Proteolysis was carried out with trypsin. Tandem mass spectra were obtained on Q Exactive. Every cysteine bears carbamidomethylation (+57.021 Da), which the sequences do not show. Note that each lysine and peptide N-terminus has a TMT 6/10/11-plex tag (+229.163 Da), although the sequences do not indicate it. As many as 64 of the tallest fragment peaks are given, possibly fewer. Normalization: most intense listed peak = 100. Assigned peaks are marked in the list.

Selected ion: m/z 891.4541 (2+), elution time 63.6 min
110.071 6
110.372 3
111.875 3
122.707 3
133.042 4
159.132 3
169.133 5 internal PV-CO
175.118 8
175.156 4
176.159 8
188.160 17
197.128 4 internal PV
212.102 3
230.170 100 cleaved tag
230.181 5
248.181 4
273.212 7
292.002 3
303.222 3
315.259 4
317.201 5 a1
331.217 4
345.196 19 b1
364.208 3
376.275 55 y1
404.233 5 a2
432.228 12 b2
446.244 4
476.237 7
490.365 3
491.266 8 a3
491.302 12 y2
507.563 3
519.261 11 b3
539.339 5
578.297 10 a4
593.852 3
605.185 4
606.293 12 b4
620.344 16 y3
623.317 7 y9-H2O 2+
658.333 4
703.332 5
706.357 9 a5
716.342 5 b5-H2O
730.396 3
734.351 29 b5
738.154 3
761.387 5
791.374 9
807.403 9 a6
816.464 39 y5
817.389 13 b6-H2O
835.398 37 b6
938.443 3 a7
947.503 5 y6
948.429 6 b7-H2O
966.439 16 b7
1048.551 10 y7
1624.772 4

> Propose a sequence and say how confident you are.
DSSSQTMPVEDK, probability 99%

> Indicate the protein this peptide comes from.
Cip1-interacting zinc finger protein (CIZ1, Q9ULV3), residues 197 to 208.

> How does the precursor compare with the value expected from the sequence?
Against the calculated m/z of 891.4532, the error is +1.0 ppm.

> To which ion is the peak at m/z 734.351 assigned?
m/z 734.351, ion b5, the first 5 residues (DSSSQ), charge 1+.